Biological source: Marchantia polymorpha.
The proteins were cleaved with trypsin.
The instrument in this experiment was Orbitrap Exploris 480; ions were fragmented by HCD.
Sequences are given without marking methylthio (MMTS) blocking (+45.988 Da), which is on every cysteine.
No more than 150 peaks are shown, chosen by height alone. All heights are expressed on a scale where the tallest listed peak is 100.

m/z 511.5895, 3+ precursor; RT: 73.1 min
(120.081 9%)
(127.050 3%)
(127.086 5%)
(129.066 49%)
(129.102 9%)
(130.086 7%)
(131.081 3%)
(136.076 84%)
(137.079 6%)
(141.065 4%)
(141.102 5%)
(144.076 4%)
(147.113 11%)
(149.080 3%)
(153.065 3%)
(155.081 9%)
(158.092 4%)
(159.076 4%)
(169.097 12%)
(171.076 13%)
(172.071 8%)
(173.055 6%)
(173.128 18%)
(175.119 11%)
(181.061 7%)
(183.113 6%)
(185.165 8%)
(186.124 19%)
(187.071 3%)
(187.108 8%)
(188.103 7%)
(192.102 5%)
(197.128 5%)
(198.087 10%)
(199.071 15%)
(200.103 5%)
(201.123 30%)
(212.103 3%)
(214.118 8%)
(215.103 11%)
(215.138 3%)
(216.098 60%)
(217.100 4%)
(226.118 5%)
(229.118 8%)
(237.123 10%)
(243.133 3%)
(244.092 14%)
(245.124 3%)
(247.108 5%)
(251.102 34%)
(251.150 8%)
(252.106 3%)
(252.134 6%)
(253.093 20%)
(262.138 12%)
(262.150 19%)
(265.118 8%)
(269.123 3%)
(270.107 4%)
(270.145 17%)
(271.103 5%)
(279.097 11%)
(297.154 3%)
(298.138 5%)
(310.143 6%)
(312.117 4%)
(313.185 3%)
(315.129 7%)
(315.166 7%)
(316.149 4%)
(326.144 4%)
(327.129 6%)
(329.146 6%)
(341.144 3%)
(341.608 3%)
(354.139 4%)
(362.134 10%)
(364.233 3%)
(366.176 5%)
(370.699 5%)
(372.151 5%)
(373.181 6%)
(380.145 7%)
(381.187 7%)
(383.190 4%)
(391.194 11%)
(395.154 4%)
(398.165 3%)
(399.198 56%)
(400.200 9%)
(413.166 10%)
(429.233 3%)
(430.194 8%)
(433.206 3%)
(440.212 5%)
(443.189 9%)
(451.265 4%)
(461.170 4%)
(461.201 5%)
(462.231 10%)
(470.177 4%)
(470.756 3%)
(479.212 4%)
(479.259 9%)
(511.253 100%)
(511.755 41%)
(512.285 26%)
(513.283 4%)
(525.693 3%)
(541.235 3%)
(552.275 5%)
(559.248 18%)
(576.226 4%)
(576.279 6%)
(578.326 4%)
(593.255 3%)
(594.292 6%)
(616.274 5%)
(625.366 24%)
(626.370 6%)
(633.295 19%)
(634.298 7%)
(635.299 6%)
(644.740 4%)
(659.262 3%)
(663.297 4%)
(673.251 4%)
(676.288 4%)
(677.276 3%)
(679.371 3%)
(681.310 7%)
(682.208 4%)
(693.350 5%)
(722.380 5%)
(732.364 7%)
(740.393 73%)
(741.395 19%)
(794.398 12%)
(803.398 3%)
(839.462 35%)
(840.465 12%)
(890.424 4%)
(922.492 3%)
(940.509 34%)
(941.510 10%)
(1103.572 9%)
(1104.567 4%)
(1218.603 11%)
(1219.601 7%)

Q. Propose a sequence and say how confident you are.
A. TNVDYTVDLLHDK (secure)

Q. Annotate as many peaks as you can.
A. 129.102 [y1-H2O]; 130.086 [y1-NH3]; 136.076 [immonium Y]; 137.079 [immonium Y 13C]; 147.113 [y1]; 173.128 [int TV-CO]; 183.113 [int TV-H2O]; 186.124 [int NV-CO]; 187.108 [int VD-CO]; 188.103 [a2]; 198.087 [b2-H2O]; 199.071 [b2-NH3]; 200.103 [y3++]; 201.123 [int TV]; 214.118 [int NV]; 215.103 [int VD]; 216.098 [b2]; 217.100 [b2 13C]; 229.118 [int DL]; 237.123 [int YT-CO]; 247.108 [int YT-H2O]; 251.102 [int DY-CO]; 251.150 [int LH]; 252.106 [int DY-CO 13C]; 253.093 [int HD]; 262.138 [y2]; 265.118 [int YT]; 279.097 [int DY]; 297.154 [b3-H2O]; 298.138 [b3-NH3]; 313.185 [y5++]; 315.166 [b3]; 316.149 [int TVD]; 329.146 [int NVD]; 362.134 [int DYT-H2O]; 364.233 [int LLH]; 366.176 [int LHD]; 370.699 [y6++]; 380.145 [int DYT]; 381.187 [y3-H2O]; 399.198 [y3]; 400.200 [y3 13C]; 413.166 [b4-NH3]; 429.233 [int TVDL]; 430.194 [b4]; 470.756 [y8++]; 479.212 [int VDYT]; 479.259 [int DLLH]; 576.226 [b5-NH3]; 593.255 [b5]; 625.366 [y5]; 626.370 [y5 13C]; 676.288 [b6-H2O]; 677.276 [b6-NH3]; 722.380 [y6-H2O]; 740.393 [y6]; 741.395 [y6 13C]; 839.462 [y7]; 840.465 [y7 13C]; 922.492 [y8-H2O]; 940.509 [y8]; 941.510 [y8 13C]; 1103.572 [y9]; 1104.567 [y9 13C]; 1218.603 [y10]; 1219.601 [y10 13C]